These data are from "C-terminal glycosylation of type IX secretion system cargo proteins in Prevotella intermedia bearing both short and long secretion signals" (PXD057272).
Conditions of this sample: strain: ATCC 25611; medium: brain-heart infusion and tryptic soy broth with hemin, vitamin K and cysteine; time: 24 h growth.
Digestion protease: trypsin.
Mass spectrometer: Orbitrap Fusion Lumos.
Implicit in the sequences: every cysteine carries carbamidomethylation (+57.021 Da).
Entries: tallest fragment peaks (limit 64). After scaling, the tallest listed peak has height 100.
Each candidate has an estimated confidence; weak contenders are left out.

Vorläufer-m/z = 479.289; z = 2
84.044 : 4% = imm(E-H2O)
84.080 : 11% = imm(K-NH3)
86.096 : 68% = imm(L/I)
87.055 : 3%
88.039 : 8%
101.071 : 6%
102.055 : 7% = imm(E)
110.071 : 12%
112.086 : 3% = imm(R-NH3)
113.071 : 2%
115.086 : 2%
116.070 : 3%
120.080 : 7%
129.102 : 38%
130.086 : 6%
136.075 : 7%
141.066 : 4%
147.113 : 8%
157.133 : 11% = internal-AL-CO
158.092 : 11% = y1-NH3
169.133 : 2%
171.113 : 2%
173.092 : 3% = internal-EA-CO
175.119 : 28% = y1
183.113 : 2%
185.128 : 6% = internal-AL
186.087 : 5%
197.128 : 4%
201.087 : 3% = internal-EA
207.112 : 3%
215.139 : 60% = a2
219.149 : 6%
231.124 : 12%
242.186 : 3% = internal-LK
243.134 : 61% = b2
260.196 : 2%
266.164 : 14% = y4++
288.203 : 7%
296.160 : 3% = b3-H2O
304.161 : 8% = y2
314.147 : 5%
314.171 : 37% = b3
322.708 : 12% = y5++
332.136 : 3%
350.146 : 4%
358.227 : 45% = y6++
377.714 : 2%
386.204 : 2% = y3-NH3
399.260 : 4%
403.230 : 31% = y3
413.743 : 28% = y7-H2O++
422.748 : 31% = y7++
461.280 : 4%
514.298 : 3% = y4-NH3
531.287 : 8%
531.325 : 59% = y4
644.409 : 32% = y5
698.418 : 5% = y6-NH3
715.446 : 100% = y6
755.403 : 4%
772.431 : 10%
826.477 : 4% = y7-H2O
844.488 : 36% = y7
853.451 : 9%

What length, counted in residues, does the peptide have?
Residue count: 8.

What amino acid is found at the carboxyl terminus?
R = arginine.

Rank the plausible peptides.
{"LEALKVER": 0.99}

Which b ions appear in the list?
b2 and b3.